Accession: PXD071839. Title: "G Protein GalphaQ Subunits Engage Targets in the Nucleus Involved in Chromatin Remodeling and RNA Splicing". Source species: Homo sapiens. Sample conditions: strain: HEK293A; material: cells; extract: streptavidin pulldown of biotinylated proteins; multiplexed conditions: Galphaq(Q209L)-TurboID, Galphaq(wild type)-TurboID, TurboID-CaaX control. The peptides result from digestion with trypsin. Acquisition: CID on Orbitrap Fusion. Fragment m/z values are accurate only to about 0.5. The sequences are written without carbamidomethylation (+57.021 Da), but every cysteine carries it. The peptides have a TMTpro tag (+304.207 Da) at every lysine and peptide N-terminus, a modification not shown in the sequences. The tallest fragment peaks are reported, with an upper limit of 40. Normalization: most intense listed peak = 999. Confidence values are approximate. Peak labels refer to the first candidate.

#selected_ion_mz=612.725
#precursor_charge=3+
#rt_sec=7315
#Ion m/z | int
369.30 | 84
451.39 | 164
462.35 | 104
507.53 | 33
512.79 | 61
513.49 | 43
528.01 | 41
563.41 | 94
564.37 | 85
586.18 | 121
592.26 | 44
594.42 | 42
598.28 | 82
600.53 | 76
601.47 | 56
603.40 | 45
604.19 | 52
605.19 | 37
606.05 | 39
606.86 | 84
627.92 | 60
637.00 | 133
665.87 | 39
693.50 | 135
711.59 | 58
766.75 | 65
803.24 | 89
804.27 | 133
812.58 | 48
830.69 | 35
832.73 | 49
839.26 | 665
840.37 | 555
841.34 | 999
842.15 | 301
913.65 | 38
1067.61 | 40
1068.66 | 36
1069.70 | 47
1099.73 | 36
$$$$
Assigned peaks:
- y1, 451.39
- y3, 711.59
- y4, 812.58
- y5, 913.65
- y6, 1099.73
- b1^2, 369.30
- b2^2, 462.35
- b4^2, 563.41
- b5^2, 637.00
- b6^2 or y3-H2O, 693.50
- prec-H2O^3, 606.86
Top hit: KWTTFLK, probability 0.99
Mods: only the fixed ones | Calculated mass: 1835.1491 Da | Measured neutral mass: 1835.153 Da